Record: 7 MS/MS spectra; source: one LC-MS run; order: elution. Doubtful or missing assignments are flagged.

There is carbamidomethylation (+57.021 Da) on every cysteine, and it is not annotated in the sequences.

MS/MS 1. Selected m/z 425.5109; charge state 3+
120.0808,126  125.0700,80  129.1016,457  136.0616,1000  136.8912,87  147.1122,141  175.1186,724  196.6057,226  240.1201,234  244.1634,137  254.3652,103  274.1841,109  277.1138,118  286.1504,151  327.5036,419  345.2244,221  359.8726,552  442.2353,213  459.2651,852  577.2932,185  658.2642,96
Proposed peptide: ERS[Phospho]M[Oxidation]SENAVR - toss-up, 50%; ERSM[Oxidation]S[Phospho]ENAVR - toss-up, 45%
Positional isomers that this scan does not fully resolve.
Peak labels under the best match: 175.1186 y_1, 274.1841 y_2, 345.2244 y_3, 459.2651 y_4, 286.1504 b_2, 442.2353 y_4-17

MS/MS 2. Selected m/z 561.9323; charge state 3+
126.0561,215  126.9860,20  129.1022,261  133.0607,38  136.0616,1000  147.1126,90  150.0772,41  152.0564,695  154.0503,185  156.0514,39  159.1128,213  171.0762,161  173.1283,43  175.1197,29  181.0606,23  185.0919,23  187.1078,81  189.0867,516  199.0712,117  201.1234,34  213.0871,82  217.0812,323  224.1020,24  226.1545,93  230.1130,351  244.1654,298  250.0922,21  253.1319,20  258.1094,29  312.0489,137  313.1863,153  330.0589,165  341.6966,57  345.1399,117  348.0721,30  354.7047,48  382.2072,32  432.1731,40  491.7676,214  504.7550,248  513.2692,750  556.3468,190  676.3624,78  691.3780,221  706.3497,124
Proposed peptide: SESQESLVTS[Phospho]PSKPK - likely, 80%
Peak labels: 147.1126 y_1, 244.1654 y_2, 556.3468 y_5, 217.0812 b_2, 432.1731 b_4, 129.1022 y_1-18, 226.1545 y_2-18, 313.1863 y_6-98^2+, 199.0712 b_2-18, 189.0867 a_2, 345.1399 ESQ internal

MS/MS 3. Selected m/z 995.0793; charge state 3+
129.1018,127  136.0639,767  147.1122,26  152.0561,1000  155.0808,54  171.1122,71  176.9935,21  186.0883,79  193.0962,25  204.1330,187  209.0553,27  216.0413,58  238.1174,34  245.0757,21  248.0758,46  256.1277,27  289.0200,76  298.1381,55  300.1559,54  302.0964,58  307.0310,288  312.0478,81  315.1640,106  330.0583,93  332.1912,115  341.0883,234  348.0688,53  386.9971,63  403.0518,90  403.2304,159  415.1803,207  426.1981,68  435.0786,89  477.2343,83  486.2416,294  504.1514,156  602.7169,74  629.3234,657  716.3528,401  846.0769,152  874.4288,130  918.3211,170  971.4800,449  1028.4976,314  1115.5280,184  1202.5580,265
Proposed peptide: LGEDPYY[Phospho]TENGGGQGYSSGPGTSPEAQGK - toss-up, 45%; LGEDPY[Phospho]YTENGGGQGYSSGPGTSPEAQGK - toss-up, 40%; LGEDPYYT[Phospho]ENGGGQGYSSGPGTSPEAQGK - long shot, 10%
Positional isomers that this scan does not fully resolve.
Peak labels under the best match: 147.1122 y_1, 204.1330 y_2, 332.1912 y_3, 403.2304 y_4, 629.3234 y_6, 315.1640 y_6^2+, 716.3528 y_7, 874.4288 y_9, 971.4800 y_10, 486.2416 y_10^2+, 1028.4976 y_11, 1115.5280 y_12, 1202.5580 y_13, 171.1122 b_2, 300.1559 b_3, 415.1803 b_4, 918.3211 b_7, 129.1018 y_1-18, 477.2343 y_10-18^2+, 155.0808 GP internal, 186.0883 GQ internal, 238.1174 PGT-18 internal, 245.0757 ED internal, 256.1277 PGT internal, 298.1381 PEA internal, 302.0964 GED internal, 426.1981 PEAQ internal, 504.1514 PYY[Phospho] internal, 216.0413 immonium Y(ph)

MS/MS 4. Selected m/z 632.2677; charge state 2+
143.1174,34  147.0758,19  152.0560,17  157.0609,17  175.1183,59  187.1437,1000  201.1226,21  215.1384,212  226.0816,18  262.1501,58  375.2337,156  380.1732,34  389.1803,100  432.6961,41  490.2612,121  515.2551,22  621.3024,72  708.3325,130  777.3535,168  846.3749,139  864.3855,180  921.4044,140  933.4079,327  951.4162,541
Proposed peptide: TLSSS[Phospho]SMDLSR - very likely, 95%
Peak labels: 175.1183 y_1, 262.1501 y_2, 375.2337 y_3, 490.2612 y_4, 621.3024 y_5, 708.3325 y_6, 215.1384 b_2, 777.3535 y_7-98, 389.1803 y_7-98^2+, 864.3855 y_8-98, 432.6961 y_8-98^2+, 951.4162 y_9-98, 187.1437 a_2, 201.1226 LS internal

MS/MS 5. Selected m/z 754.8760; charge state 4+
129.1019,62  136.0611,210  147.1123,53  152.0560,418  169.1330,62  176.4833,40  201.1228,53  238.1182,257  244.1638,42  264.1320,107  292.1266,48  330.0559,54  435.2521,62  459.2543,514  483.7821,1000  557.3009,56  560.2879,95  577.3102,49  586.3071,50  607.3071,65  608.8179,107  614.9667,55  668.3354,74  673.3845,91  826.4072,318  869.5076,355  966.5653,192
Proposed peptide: S[Phospho]APTTLYLVHTDHAYQATPPVTIPGSAK - long shot, 30%; SAPTTLYLVHTDHAYQAT[Phospho]PPVTIPGSAK - long shot, 10%; SAPTTLY[Phospho]LVHTDHAYQATPPVTIPGSAK - long shot, 5%; SAPTTLYLVHTDHAY[Phospho]QATPPVTIPGSAK - long shot, 5%
Positional isomers that this scan does not fully resolve.
Peak labels under the best match: 147.1123 y_1, 459.2543 y_5, 673.3845 y_7, 869.5076 y_9, 435.2521 y_9^2+, 966.5653 y_10, 483.7821 y_10^2+, 129.1019 y_1-18, 201.1228 y_2-17, 238.1182 b_3-98, 264.1320 YQ-28 internal, 292.1266 YQ internal

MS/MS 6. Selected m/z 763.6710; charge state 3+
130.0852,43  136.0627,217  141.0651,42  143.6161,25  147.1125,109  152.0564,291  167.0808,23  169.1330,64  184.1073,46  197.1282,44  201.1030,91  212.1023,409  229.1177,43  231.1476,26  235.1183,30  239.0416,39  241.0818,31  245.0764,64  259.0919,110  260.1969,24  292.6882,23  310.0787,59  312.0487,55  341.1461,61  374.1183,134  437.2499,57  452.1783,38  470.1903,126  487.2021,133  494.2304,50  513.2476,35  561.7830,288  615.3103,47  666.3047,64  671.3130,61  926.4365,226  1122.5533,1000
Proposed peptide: S[Phospho]AAEELDEEIPVSSHYFASK - very likely, 90%
Peak labels: 147.1125 y_1, 615.3103 y_5, 926.4365 y_8, 513.2476 y_9^2+, 1122.5533 y_10, 561.7830 y_10^2+, 239.0416 b_2, 310.0787 b_3, 130.0852 y_1-17, 141.0651 b_2-98, 212.1023 b_3-98, 341.1461 b_4-98, 470.1903 b_5-98, 169.1330 PV-28 internal, 197.1282 PV internal, 229.1177 LD internal, 241.0818 EE-18 internal, 245.0764 DE internal, 259.0919 EE internal, 374.1183 DEE internal, 487.2021 EELD internal, 671.3130 PVSSHY internal

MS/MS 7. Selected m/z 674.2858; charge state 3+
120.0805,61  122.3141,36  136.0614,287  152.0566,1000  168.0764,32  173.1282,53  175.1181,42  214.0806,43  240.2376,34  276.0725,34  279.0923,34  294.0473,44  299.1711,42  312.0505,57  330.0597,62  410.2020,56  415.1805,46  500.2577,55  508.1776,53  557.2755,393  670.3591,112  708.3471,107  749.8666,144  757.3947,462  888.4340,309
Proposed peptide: S[Phospho]GSLT[Phospho]PTESIMSLGTHSR - toss-up, 55%; SGS[Phospho]LT[Phospho]PTESIMSLGTHSR - toss-up, 45%
Positional isomers that this scan does not fully resolve.
Peak labels under the best match: 175.1181 y_1, 500.2577 y_4, 557.2755 y_5, 670.3591 y_6, 757.3947 y_7, 888.4340 y_8, 708.3471 y_13^2+, 749.8666 y_14-98^2+, 214.0806 b_3-98, 294.0473 b_3-18, 508.1776 b_5-98, 415.1805 PTES internal

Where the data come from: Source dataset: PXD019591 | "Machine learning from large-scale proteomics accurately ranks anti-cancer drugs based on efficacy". The sample analysed here came from Homo sapiens. Experimental condition: material: cancer cell line. The peptides come from proteins digested with trypsin. MS instrument: Q Exactive Plus.